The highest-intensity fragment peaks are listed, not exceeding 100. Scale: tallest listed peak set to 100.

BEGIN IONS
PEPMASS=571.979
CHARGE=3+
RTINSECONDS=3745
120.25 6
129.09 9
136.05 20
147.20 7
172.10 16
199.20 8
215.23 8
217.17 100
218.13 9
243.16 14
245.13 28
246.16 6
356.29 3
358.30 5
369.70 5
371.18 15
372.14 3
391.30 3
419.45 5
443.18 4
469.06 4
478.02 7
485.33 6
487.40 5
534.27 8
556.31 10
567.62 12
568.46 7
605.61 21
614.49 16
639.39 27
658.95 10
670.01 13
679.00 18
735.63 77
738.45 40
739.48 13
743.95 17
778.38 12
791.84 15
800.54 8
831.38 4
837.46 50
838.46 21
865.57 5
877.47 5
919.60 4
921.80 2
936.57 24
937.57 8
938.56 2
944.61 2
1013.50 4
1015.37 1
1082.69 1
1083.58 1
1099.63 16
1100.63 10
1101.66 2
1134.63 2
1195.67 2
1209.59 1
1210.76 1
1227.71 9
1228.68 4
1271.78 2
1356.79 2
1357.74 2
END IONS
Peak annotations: y1 (147.20), y5 (639.39), y6 (738.45), y6^2 (369.70), y7 (837.46), y7^2 (419.45), y8 (936.57), y8^2 (469.06), y9 (1099.63), y10 (1227.71), y10^2 (614.49), y11 (1356.79), y11^2 (679.00), y12^2 (735.63), y13^2 (791.84), b2 (245.13), b3 (358.30), b4 (487.40), b6 (778.38), b7 (877.47), y1-18 (129.09), y4-18 (534.27), y8-17 (919.60), y11-18^2 (670.01), a2 (217.17), Y immonium (136.05), y6 13C (739.48), y7 13C (838.46), y8 13C (937.57), y9 13C (1100.63), y10 13C (1228.68), y11 13C (1357.74)
Best match: MILEQYVVVSNYKK (99%)
Formula: C79H128N18O22S | Calculated monoisotopic mass: 1712.9171 Da | Explained intensity: 72% | Cleavages seen: 10 of 13 | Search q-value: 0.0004 | Protein: SH3 and PX domain-containing protein 2A (SH3PXD2A, Q5TCZ1) | Protein positions: 166-179 | Residues the ladder does not order: S10-K13

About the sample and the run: The biological material was derived from Homo sapiens. Experimental condition: strain: MDA-MB-231; material: cell lysate; treatment: plated on fibrillar type I collagen; time: 90 min on collagen; extract: anti-GFP immunoprecipitation (GFP-Trap), on-bead digest. Enzyme: trypsin. The fragmentation method was HCD, and the measurements were made on Orbitrap Fusion. MS2 resolution: low (0.5 m/z tolerance).